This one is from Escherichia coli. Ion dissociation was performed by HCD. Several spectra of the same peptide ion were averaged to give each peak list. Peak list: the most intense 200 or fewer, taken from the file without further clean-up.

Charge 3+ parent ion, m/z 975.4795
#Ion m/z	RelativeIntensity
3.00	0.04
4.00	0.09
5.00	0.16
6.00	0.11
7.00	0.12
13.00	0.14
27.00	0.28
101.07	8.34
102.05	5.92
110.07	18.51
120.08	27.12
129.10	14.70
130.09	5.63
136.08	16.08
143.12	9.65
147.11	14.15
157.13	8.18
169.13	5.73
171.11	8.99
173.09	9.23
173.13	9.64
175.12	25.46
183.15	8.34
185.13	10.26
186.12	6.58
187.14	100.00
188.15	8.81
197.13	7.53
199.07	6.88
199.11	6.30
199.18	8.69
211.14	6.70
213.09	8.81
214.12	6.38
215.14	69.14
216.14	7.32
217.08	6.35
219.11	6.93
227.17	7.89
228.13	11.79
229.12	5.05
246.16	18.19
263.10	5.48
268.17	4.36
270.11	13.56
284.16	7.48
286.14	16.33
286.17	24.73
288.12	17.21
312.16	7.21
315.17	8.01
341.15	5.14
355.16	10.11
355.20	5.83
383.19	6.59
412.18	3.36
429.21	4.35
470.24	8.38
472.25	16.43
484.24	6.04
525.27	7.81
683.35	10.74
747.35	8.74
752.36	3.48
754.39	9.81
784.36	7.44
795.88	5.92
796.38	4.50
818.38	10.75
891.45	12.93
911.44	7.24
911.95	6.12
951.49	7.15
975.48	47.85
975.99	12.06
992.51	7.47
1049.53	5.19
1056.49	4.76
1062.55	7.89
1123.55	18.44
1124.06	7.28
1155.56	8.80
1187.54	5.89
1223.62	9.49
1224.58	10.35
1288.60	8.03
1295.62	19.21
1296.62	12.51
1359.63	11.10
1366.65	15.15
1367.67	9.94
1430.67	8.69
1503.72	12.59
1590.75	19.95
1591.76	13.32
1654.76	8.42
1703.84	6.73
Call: TLAESLGGVESLISHAATMTHAGM[Oxidation]APEAR (near certain)
PTMs: oxidation on M24
Elemental formula: C122H202N36O43S2
Share of listed intensity explained: 73%
Bond coverage: 15 of 28
Protein: Cystathionine gamma-synthase (metB, P00935)
Protein's organism: Escherichia coli
Marked peaks: 175.12 [y(1)], 246.16 [y(2)], 472.25 [y(4)], 747.35 [y(7)], 818.38 [y(8)], 1056.49 [y(10)], 1187.54 [y(11)], 1288.60 [y(12)], 1359.63 [y(13)], 1430.67 [y(14)], 784.36 [y(15)(2+)], 1654.76 [y(16)], 1155.56 [y(23)(2+)], 215.14 [b(2)], 286.17 [b(3)], 525.27 [y(5)-18], 683.35 [y(7)-64], 754.39 [y(8)-64], 891.45 [y(9)-64], 992.51 [y(10)-64], 1123.55 [y(11)-64], 1224.58 [y(12)-64], 1295.62 [y(13)-64], 1503.72 [y(15)-64], 752.36 [y(15)-64(2+)], 1590.75 [y(16)-64], 1703.84 [y(17)-64], 197.13 [b(2)-18], 268.17 [b(3)-18], 484.24 [b(5)-18], 1366.65 [b(28)-18(2+)], 187.14 [a(2)], 975.48 [parent(3+)], 143.12 [internal LG-28], 157.13 [internal LA-28], 171.11 [internal LG], 173.09 [internal AT], 185.13 [internal LA], 199.07 [internal ES-18], 199.18 [internal LI-28], 214.12 [internal GGV], 217.08 [internal ES], 227.17 [internal LI], 228.13 [internal LGG], 229.12 [internal VE], 270.11 [internal AES-18], 286.14 [internal GVE], 288.12 [internal AES], 315.17 [internal SLGG], 102.05 [imm E], 110.07 [imm H], 188.15 [a(2) isotope], 216.14 [b(2) isotope], 1296.62 [y(13)-64 isotope], 1591.76 [y(16)-64 isotope]